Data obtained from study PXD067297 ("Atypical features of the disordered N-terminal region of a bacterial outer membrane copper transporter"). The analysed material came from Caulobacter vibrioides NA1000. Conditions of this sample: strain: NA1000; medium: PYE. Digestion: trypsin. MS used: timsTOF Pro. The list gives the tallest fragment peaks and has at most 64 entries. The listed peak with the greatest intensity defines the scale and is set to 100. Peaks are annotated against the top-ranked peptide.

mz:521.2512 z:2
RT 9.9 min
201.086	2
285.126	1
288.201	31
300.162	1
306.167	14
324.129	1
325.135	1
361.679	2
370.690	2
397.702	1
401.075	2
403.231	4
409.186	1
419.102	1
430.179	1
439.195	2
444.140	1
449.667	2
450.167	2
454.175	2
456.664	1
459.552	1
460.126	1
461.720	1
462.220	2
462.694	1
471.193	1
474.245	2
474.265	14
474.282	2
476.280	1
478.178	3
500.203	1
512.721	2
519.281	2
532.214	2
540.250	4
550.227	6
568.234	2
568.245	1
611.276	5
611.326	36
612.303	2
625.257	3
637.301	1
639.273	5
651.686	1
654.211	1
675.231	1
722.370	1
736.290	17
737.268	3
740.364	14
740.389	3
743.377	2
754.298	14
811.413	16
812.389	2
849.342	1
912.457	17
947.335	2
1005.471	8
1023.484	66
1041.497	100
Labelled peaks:
int(AE) 201.086
y2 288.201
y5 2+ 306.167
int(HAD) 324.129
y6-H2O 2+ 361.679
y6 2+ 370.690
y3 403.231
int(AEHA) 409.186
int(TAEH) 439.195
y4 474.265
b5-H2O 550.227
b5 568.234
a6 611.276
y5 611.326
b6 639.273
y6-H2O 722.370
b7-H2O 736.290
y6 740.364
b7 754.298
y7 811.413
y8 912.457
p 1041.497
Sequence: ETAEHADLR
Estimated confidence: 0.99
Mods: none | Elemental formula: C42H68N14O17 | Calculated mass: 1040.4887 Da | Mass error: -0.8 ppm | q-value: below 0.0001 | Protein match: Cyclopropane fatty acid synthase-like protein (CCNA_02684, A0A0H3CCT6) | Position in protein: 107-115 | Species: Caulobacter vibrioides | Measured neutral mass: 1040.488 Da | Stretches of unproven order: L8-R9